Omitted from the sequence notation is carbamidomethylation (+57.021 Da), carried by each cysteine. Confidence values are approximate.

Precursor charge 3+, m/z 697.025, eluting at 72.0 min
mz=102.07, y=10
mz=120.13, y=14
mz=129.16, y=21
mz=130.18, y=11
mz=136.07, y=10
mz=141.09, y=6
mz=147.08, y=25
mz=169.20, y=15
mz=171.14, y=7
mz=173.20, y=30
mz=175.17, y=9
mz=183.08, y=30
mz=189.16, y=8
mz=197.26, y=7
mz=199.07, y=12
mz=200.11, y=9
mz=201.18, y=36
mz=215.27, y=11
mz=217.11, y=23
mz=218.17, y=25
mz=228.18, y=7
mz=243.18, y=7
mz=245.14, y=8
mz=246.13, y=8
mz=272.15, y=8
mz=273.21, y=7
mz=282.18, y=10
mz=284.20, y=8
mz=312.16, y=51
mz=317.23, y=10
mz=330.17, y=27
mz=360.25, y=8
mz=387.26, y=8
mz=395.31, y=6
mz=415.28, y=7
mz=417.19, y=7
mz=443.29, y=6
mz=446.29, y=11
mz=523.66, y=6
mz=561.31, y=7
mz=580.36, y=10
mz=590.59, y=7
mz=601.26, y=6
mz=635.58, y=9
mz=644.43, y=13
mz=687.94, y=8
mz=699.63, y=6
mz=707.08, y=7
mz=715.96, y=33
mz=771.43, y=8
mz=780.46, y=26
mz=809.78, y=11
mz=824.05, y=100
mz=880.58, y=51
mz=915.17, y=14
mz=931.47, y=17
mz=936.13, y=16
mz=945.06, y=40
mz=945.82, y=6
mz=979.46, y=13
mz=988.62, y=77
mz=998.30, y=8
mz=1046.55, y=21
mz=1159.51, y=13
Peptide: ISELSEE[Methyl]QIDTLRDEVAK
Match confidence: favoured
Other contenders: ISELSE[Methyl]EQIDTLRDEVAK - outside chance
These differ only in where the modification sits.
Observed mass: 2088.053 Da
Peak identities for the leading candidate:
mz=102.07, y=10, ion=?
mz=120.13, y=14, ion=?
mz=129.16, y=21, ion=y1-H2O
mz=130.18, y=11, ion=?
mz=136.07, y=10, ion=?
mz=141.09, y=6, ion=?
mz=147.08, y=25, ion=y1
mz=169.20, y=15, ion=?
mz=171.14, y=7, ion=?
mz=173.20, y=30, ion=a2
mz=175.17, y=9, ion=?
mz=183.08, y=30, ion=b2-H2O
mz=189.16, y=8, ion=?
mz=197.26, y=7, ion=?
mz=199.07, y=12, ion=?
mz=200.11, y=9, ion=?
mz=201.18, y=36, ion=b2
mz=215.27, y=11, ion=?
mz=217.11, y=23, ion=?
mz=218.17, y=25, ion=y2
mz=228.18, y=7, ion=?
mz=243.18, y=7, ion=?
mz=245.14, y=8, ion=?
mz=246.13, y=8, ion=?
mz=272.15, y=8, ion=?
mz=273.21, y=7, ion=?
mz=282.18, y=10, ion=?
mz=284.20, y=8, ion=?
mz=312.16, y=51, ion=b3-H2O
mz=317.23, y=10, ion=y3
mz=330.17, y=27, ion=b3
mz=360.25, y=8, ion=?
mz=387.26, y=8, ion=y10+++
mz=395.31, y=6, ion=?
mz=415.28, y=7, ion=a4
mz=417.19, y=7, ion=?
mz=443.29, y=6, ion=b4
mz=446.29, y=11, ion=y4
mz=523.66, y=6, ion=y9++
mz=561.31, y=7, ion=y5
mz=580.36, y=10, ion=y10++
mz=590.59, y=7, ion=?
mz=601.26, y=6, ion=?
mz=635.58, y=9, ion=y11-H2O++
mz=644.43, y=13, ion=y11++
mz=687.94, y=8, ion=?
mz=699.63, y=6, ion=?
mz=707.08, y=7, ion=?
mz=715.96, y=33, ion=y12++
mz=771.43, y=8, ion=y13-H2O++
mz=780.46, y=26, ion=y13++
mz=809.78, y=11, ion=?
mz=824.05, y=100, ion=y14++
mz=880.58, y=51, ion=y15++
mz=915.17, y=14, ion=?
mz=931.47, y=17, ion=y8
mz=936.13, y=16, ion=?
mz=945.06, y=40, ion=y16++
mz=945.82, y=6, ion=?
mz=979.46, y=13, ion=y17-H2O++
mz=988.62, y=77, ion=y17++
mz=998.30, y=8, ion=?
mz=1046.55, y=21, ion=y9
mz=1159.51, y=13, ion=y10

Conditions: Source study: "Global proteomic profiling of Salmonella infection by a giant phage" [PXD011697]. Conditions of this sample: organism: Salmonella enterica serovar Typhimurium; material: cells; medium: M9CA medium with glucose. Enzyme used for proteolysis: trypsin. Which instrument? Orbitrap Fusion Lumos. Fragment masses are of low resolution, good to about 0.5 m/z.